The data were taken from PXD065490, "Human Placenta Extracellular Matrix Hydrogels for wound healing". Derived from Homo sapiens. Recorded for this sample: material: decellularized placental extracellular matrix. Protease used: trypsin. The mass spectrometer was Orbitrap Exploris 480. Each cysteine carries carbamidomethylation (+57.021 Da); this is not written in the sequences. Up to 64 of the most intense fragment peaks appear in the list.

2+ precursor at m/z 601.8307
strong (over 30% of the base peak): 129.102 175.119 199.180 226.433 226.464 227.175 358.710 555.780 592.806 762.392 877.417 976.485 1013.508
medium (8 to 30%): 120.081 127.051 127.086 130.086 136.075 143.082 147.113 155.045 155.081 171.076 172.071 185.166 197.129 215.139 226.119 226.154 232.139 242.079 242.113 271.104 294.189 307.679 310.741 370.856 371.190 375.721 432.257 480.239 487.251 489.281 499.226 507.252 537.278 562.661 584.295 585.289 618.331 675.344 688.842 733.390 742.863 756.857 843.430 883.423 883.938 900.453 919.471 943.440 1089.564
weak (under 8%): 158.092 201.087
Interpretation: ILVDGSWSIGR
Match probability: 95%
Elemental formula: C54H87N15O16
Mass error: +1.1 ppm
Matched intensity: 35%
Precursor neutral mass: 1201.647 Da
Order not shown by the fragments: G5-S6, S8-I9
Assigned peaks: 175.12 [y1]; 232.14 [y2]; 432.26 [y4]; 618.33 [y5]; 762.39 [y7]; 877.42 [y8]; 976.49 [y9]; 1089.56 [y10]; 227.18 [b2]; 158.09 [y1-NH3]; 480.24 [y9-NH3++]; 199.18 [a2]